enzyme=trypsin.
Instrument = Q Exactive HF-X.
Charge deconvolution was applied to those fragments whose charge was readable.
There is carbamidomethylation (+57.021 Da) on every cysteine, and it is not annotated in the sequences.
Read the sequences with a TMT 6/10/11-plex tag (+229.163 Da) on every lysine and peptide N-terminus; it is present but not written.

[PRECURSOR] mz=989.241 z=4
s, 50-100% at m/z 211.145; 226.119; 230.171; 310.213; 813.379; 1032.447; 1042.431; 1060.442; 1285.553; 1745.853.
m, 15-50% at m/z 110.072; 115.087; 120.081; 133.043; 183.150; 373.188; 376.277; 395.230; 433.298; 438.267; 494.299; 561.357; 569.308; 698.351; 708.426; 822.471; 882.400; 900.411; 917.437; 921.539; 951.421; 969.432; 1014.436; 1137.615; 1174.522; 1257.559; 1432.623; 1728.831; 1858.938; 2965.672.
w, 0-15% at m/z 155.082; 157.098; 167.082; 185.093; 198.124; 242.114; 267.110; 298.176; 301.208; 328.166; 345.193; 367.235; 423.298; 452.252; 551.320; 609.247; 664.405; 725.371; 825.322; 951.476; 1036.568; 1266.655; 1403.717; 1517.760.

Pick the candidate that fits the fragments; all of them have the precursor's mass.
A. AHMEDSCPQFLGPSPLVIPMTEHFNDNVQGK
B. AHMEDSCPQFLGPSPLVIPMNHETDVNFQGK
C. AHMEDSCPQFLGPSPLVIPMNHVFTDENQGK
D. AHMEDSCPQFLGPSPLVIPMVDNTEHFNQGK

Option B. Matched b and y ion counts: 15 for A, 22 for B, 17 for C and 16 for D.

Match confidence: 0.99
Fragment ions: imm(H) = 110.072 | imm(F) = 120.081 | imm(C(cam)) = 133.043 | internal GP = 155.082 | internal PS-28 = 157.098 | internal PS-18 = 167.082 | internal PL-28 = 183.150 | internal PS = 185.093 | internal PQ-28 = 198.124 | internal PL = 211.145 | internal PQ = 226.119 | tag ion = 230.171 | internal GPS = 242.114 | internal HE = 267.110 | internal SPL = 298.176 | b1 = 301.208 | internal PLV = 310.213 | internal PQF = 373.188 | y1 = 376.277 | internal PSPL = 395.230 | internal PLVI = 423.298 | y2 = 433.298 | b2 = 438.267 | internal PSPLV = 494.299 | y3 = 561.357 | b3 = 569.308 | internal PMNHE = 609.247 | b4 = 698.351 | y4 = 708.426 | b5 = 813.379 | y5 = 822.471 | b6-18 = 882.400 | b6 = 900.411 | y6 = 921.539 | a7 = 1032.447 | y7 = 1036.568 | b7-18 = 1042.431 | b7 = 1060.442 | y8 = 1137.615 | a9 = 1257.559 | y9 = 1266.655 | b9 = 1285.553 | y10 = 1403.717 | b10 = 1432.623 | y11 = 1517.760 | y13-17 = 1728.831 | y13 = 1745.853 | y14 = 1858.938